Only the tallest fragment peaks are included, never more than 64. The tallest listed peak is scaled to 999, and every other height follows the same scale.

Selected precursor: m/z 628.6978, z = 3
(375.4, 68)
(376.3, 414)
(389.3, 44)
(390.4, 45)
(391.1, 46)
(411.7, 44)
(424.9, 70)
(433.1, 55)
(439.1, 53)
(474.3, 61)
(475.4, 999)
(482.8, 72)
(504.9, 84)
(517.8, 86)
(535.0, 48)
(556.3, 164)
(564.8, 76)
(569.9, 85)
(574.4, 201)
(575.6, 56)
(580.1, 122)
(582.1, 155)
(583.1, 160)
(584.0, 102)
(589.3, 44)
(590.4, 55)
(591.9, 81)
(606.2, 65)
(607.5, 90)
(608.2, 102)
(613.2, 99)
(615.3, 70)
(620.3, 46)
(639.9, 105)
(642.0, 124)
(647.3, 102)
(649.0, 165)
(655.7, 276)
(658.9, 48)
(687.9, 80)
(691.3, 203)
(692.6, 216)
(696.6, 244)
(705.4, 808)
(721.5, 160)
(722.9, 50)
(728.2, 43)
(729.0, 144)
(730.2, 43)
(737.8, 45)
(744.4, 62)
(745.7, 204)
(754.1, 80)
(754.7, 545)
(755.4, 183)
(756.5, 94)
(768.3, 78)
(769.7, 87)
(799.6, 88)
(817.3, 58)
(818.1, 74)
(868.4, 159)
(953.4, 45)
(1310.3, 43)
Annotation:
y1: 376.3
y2: 475.4
y3: 574.4
y4: 721.5
y6++: 482.8
b5: 580.1
b10++: 517.8
b12++: 655.7
b13++: 705.4
b14++: 754.7
y3-H2O: 556.3
b13-H2O++: 696.6
Best hit: HEVTILGGLNEFVVK[TMT6plex]
Assignment confidence: almost certain
Elemental formula: C84[13C]4H143N20[15N]O24
Precursor error: -0.2 ppm
Explained intensity: 47%
Cleavages seen: 7 of 14
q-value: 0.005
Measured neutral mass: 1883.072 Da
Residues whose order the peaks leave open: H1-I5, L6-L9

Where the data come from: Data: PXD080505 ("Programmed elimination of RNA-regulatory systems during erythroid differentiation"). The study covers Homo sapiens and Mus musculus. Recorded for this sample: material: sorted blood reticulocytes; method: TMT multiplexed, SPS-MS3 with FAIMS; fraction: BPRP fraction 07. Proteins were digested with trypsin. Ion dissociation was performed by CID. MS2 resolution: low (0.5 m/z tolerance).